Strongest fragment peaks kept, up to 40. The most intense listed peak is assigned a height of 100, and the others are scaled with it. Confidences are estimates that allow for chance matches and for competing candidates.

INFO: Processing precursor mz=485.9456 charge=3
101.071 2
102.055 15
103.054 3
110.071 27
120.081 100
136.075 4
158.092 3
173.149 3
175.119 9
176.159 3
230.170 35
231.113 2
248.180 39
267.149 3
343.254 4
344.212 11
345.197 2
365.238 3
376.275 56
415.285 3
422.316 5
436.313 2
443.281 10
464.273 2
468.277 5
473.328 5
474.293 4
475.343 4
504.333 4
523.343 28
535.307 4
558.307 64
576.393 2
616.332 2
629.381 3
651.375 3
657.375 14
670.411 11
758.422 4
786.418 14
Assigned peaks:
- y1, 376.275
- y2, 523.343
- y3, 670.411
- b1, 344.212
- b2, 443.281
- b3, 558.307
- b4, 657.375
- b5, 786.418
- a2, 415.285
- a4, 629.381
- a5, 758.422
- imm E, 102.055
- imm F, 120.081
- intact tag, 230.170
Proposed sequence: [+229.1629]-NVDVEFFK[+229.1629]
Match probability: 0.99
Elemental formula: C63[13C]8H108N12[15N]2O18; Monoisotopic mass: 1454.8175 Da; Protein match: Microtubule-associated protein 1B (Map1b, P14873); Residues: 2367-2374; Species: Mus musculus; Observed mass: 1454.815 Da

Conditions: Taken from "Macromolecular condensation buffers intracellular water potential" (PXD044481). The biological material was derived from Mus musculus. Sample details: material: primary lung fibroblasts; tmt channels: control, hypoosmotic, hyperosmotic, low temperature, high temperature (duplicates) mixed in one run. Enzyme used for proteolysis: trypsin. The spectra come from Q Exactive, and fragmentation was by HCD.